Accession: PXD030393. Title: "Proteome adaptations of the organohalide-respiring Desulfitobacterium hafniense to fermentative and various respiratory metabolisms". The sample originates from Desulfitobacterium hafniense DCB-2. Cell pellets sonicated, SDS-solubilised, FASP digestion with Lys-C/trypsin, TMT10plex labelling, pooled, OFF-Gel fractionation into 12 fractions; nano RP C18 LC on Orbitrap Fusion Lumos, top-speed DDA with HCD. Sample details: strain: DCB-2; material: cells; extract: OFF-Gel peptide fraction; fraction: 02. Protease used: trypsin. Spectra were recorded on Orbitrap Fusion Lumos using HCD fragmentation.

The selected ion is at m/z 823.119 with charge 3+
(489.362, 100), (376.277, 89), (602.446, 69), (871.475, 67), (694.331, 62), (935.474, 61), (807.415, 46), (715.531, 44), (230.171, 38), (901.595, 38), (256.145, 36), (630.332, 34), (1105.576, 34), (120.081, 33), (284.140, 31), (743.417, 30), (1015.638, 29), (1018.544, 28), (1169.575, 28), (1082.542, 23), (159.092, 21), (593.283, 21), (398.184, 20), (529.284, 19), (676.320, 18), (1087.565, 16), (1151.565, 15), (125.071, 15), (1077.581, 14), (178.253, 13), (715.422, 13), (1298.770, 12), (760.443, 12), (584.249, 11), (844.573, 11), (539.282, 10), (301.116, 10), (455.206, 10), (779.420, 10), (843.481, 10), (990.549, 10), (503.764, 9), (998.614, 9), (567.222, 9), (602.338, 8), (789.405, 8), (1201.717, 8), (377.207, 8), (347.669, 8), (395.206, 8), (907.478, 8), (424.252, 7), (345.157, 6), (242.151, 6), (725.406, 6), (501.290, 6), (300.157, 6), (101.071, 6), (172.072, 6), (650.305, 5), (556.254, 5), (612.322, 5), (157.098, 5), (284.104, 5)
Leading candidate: (+229.16)-M(+15.99)SETLQFSPWNGELLLK(+229.16)
ID confidence: near certain
PTMs: a TMT 6/10/11-plex tag on the N-terminus, oxidation on M1 and a TMT 6/10/11-plex tag on K17 | Molecular formula: C107[13C]8H181N23[15N]2O32S | Monoisotopic mass: 2466.3234 Da | Share of listed intensity explained: 85%
Annotation: imm Q at 101.071, imm F at 120.081, imm W at 159.092, int(NG) at 172.072, tag ion at 230.171, int(LQ) at 242.151, int(PW-CO) at 256.145, int(PW) at 284.140, int(GEL) at 300.157, int(NGE) at 301.116, y1 at 376.277, b1 at 377.207, int(PWN) at 398.184, int(PWNG) at 455.206, y2 at 489.362, b3-CH4SO at 529.284, int(PWNGE) at 584.249, b3 at 593.283, y3 at 602.446, b4-CH4SO at 630.332, b4-H2O at 676.320, b4 at 694.331, y4 at 715.531, b5-CH4SO at 743.417, a5 at 779.420, b5-H2O at 789.405, b5 at 807.415, y5 at 844.573, b6-CH4SO at 871.475, y6 at 901.595, a6 at 907.478, b6 at 935.474, y7-NH3 at 998.614, y7 at 1015.638, b7-CH4SO at 1018.544, b7 at 1082.542, b8-CH4SO at 1105.576, b8-H2O at 1151.565, b8 at 1169.575, y8 at 1201.717, y9 at 1298.770